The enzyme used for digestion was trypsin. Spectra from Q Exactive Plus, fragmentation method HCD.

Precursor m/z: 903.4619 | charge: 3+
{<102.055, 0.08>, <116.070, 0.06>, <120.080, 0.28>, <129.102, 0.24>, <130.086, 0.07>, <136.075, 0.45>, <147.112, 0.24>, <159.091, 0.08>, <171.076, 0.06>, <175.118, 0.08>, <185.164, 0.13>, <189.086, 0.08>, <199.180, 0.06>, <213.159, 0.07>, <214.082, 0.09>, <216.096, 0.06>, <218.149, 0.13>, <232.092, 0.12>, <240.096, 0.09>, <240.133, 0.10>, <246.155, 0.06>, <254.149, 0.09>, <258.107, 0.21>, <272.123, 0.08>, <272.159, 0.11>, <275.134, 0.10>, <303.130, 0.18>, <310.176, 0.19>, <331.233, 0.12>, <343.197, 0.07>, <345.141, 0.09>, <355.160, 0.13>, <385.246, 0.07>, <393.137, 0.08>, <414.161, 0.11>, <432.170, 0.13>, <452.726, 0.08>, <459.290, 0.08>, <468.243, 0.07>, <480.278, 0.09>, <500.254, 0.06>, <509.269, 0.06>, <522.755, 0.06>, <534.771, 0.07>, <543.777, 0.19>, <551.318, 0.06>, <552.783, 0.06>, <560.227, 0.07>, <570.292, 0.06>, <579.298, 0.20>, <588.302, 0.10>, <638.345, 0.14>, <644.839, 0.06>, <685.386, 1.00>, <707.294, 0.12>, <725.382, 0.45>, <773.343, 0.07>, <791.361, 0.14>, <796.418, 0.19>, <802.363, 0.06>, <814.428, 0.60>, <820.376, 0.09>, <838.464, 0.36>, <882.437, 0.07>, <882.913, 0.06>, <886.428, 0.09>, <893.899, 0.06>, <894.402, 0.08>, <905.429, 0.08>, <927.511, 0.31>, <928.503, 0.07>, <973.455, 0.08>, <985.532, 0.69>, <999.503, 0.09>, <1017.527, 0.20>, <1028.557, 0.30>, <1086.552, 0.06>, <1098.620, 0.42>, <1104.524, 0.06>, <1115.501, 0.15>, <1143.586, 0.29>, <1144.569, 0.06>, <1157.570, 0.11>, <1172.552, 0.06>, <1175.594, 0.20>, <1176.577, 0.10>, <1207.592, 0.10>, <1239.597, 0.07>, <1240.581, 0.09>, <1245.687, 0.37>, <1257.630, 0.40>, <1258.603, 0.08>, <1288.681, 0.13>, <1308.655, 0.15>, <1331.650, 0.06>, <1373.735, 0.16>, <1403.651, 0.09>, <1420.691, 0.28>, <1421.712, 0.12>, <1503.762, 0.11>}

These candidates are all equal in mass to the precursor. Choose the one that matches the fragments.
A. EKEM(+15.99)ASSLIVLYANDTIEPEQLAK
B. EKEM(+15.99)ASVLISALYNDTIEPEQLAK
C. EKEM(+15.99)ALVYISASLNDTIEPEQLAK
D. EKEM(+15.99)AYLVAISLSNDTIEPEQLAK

It is B, EKEM(+15.99)ASVLISALYNDTIEPEQLAK.

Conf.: firm
Fragment matches:
| m/z | ion |
|---|---|
| 102.06 | a1 |
| 129.10 | y1-H2O |
| 130.09 | y1-NH3 |
| 136.08 | imm(Y) |
| 147.11 | y1 |
| 185.16 | VL-CO internal |
| 213.16 | VL internal |
| 218.15 | y2 |
| 240.10 | EQ-H2O internal |
| 240.13 | b2-H2O |
| 254.15 | ISA-H2O internal |
| 258.11 | EQ internal |
| 272.16 | ISA internal |
| 303.13 | b5(2+) |
| 331.23 | y3 |
| 343.20 | y6(2+) |
| 355.16 | PEQ internal |
| 385.25 | LISA internal |
| 393.14 | YND internal |
| 452.73 | b8(2+) |
| 459.29 | y4 |
| 468.24 | PEQL internal |
| 509.27 | b9(2+) |
| 543.78 | b10-H2O(2+) |
| 552.78 | b10(2+) |
| 579.30 | b11-H2O(2+) |
| 588.30 | b11(2+) |
| 644.84 | b12(2+) |
| 685.39 | y6 |
| 773.34 | b7-H2O |
| 791.36 | b7 |
| 796.42 | y7-H2O |
| 814.43 | y7 |
| 882.91 | b16-NH3(2+) |
| 886.43 | b8-H2O |
| 927.51 | y8 |
| 1017.53 | b9 |
| 1028.56 | y9 |
| 1086.55 | b10-H2O |
| 1143.59 | y10 |
| 1175.59 | b11 |
| 1257.63 | y11 |
| 1288.68 | b12 |
| 1420.69 | y12 |